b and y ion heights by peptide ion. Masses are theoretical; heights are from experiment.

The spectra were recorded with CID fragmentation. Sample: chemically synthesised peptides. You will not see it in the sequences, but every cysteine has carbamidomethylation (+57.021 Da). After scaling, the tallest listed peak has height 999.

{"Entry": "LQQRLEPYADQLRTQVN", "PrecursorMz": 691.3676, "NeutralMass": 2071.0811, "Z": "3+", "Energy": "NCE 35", "mz_values": [232.129, 242.150, 320.200, 360.188, 365.714, 370.208, 384.722, 433.248, 461.235, 487.257, 514.780, 526.310, 550.298, 604.307, 607.812, 617.337, 639.394, 652.833, 671.841, 717.355, 728.383, 730.421, 768.436, 806.434, 851.947, 856.958, 858.479, 865.489, 915.977, 920.987, 970.521, 973.506, 1028.552, 1044.543, 1099.589, 1207.607, 1214.616, 1304.659, 1342.675], "intensity_values": [20, 15, 3, 9, 2, 7, 76, 41, 35, 18, 110, 19, 225, 7, 210, 158, 34, 166, 307, 12, 561, 87, 206, 464, 9, 138, 81, 12, 63, 999, 724, 43, 53, 18, 25, 1, 18, 7, 1], "assignment": ["y2", "b2", "b5 2+", "y3", "y6 2+", "b3", "b6 2+", "b7 2+", "y4", "y8 2+", "b8 2+", "b4", "b9 2+", "y10 2+", "b10 2+", "y5", "b5", "y11 2+", "b11 2+", "y12 2+", "b12 2+", "y6", "b6", "b13 2+", "y14 2+", "b14 2+", "y7", "b7", "y15 2+", "b15 2+", "b16 2+", "y8", "b8", "y9", "b9", "y10", "b10", "y11", "b11"]}

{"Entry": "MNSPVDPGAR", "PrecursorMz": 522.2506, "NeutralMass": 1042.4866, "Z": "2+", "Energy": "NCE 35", "mz_values": [175.119, 246.091, 246.156, 258.132, 303.178, 307.666, 333.123, 356.193, 399.709, 400.230, 430.175, 456.730, 515.257, 529.244, 614.326, 644.271, 711.378, 741.324, 798.345, 798.410, 869.382, 912.453], "intensity_values": [12, 304, 304, 2, 6, 2, 252, 93, 167, 999, 7, 50, 82, 16, 47, 425, 653, 2, 450, 450, 14, 50], "assignment": ["y1", "b2", "y2", "y5 2+", "y3", "y6 2+", "b3", "y7 2+", "y8 2+", "y4", "b4", "y9 2+", "y5", "b5", "y6", "b6", "y7", "b7", "b8", "y8", "b9", "y9"]}

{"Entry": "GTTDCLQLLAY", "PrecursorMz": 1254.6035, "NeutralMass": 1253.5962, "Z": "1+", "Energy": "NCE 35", "mz_values": [366.202, 375.151, 479.286, 535.182, 607.345, 648.266, 720.429, 776.324, 880.460, 889.408, 995.487, 1002.492, 1073.530, 1096.534, 1197.582], "intensity_values": [1, 2, 2, 8, 15, 21, 5, 39, 8, 129, 2, 346, 999, 2, 1], "assignment": ["y3", "b4", "y4", "b5", "y5", "b6", "y6", "b7", "y7", "b8", "y8", "b9", "b10", "y9", "y10"]}

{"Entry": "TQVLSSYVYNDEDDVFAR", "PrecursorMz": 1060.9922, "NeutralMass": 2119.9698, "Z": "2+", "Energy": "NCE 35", "mz_values": [329.182, 393.224, 442.266, 492.293, 529.298, 540.733, 607.320, 616.330, 622.265, 722.347, 753.331, 779.393, 840.363, 851.389, 878.462, 896.905, 946.439, 966.416, 1010.468, 1041.525, 1080.459, 1155.568, 1243.523, 1270.595, 1342.591, 1399.638, 1505.654, 1514.665, 1592.686, 1629.692, 1679.718, 1728.760, 1792.802, 1875.828, 1891.871, 1946.865], "intensity_values": [28, 160, 44, 62, 25, 5, 77, 24, 1, 92, 16, 112, 20, 82, 188, 53, 80, 184, 27, 115, 466, 49, 999, 52, 568, 27, 224, 47, 173, 33, 251, 114, 72, 34, 21, 30], "assignment": ["b3", "y3", "b4", "y4", "b5", "y9 2+", "y5", "b6", "y10 2+", "y6", "y12 2+", "b7", "y14 2+", "y7", "b8", "y15 2+", "y16 2+", "y8", "y17 2+", "b9", "y9", "b10", "y10", "b11", "y11", "b12", "y12", "b13", "y13", "b14", "y14", "b15", "y15", "b16", "y16", "b17"]}

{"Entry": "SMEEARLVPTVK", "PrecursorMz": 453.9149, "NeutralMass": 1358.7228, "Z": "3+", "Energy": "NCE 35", "mz_values": [147.113, 174.118, 219.080, 222.644, 246.181, 272.179, 347.229, 348.122, 352.655, 406.771, 409.197, 442.290, 444.282, 458.731, 477.165, 506.811, 507.258, 543.350, 548.202, 557.782, 571.332, 607.316, 636.853, 656.434, 704.303, 817.387, 883.572, 916.456, 1013.508], "intensity_values": [2, 1, 58, 3, 1, 1, 2, 7, 13, 4, 16, 75, 90, 1, 5, 61, 61, 5, 1, 2, 999, 1, 48, 4, 3, 8, 1, 2, 1], "assignment": ["y1", "y3 2+", "b2", "y4 2+", "y2", "y5 2+", "y3", "b3", "b6 2+", "y7 2+", "b7 2+", "y8 2+", "y4", "b8 2+", "b4", "y9 2+", "b9 2+", "y5", "b5", "b10 2+", "y10 2+", "b11 2+", "y11 2+", "y6", "b6", "b7", "y8", "b8", "b9"]}

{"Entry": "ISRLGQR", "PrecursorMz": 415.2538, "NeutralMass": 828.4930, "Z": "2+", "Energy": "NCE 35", "mz_values": [175.119, 201.123, 237.145, 303.178, 315.196, 328.198, 357.224, 358.712, 360.199, 470.309, 473.283, 527.330, 629.384, 655.389, 716.416], "intensity_values": [576, 145, 15, 45, 220, 35, 412, 293, 302, 82, 748, 126, 53, 999, 33], "assignment": ["y1", "b2", "y4 2+", "y2", "y5 2+", "b6 2+", "b3", "y6 2+", "y3", "b4", "y4", "b5", "y5", "b6", "y6"]}